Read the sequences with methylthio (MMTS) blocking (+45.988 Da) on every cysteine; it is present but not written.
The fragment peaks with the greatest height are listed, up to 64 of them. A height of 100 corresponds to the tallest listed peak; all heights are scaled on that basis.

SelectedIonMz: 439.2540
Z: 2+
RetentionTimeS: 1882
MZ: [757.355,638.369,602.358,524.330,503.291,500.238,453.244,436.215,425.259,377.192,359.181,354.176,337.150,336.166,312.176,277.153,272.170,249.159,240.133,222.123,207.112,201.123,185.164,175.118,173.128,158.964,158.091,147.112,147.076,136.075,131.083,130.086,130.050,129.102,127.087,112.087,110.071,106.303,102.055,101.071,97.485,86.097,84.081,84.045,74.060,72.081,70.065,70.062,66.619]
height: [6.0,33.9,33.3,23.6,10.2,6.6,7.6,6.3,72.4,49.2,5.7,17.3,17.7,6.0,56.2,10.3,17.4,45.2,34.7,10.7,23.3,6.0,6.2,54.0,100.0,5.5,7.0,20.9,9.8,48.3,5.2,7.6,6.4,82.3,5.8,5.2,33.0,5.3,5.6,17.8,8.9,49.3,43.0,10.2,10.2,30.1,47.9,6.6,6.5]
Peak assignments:
  175.12 y(1)
  312.18 y(2)
  425.26 y(3)
  524.33 y(4)
  638.37 y(5)
  240.13 b(2)
  354.18 b(3)
  453.24 b(4)
  158.09 y(1)-NH3
  222.12 b(2)-H2O
  336.17 b(3)-H2O
  337.15 b(3)-NH3
  436.22 b(4)-NH3
  84.05 a(1)
  72.08 imm. V
  84.08 imm. K-NH3
  86.10 imm. L/I
  101.07 imm. Q
  110.07 imm. H
  112.09 imm. R-NH3
Assignment: (pyro)-QKNVIHR [very high]
Elemental formula: C38H64N14O10
Monoisotopic mass: 876.4930 Da
Explained intensity: 47%
Backbone bonds with an ion: 5 of 6
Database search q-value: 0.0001
Precursor neutral mass: 876.493 Da
Order not shown by the fragments: Q1-K2

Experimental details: The sample originates from Saccharomyces cerevisiae. Digestion protease: trypsin. The instrument used was Q Exactive.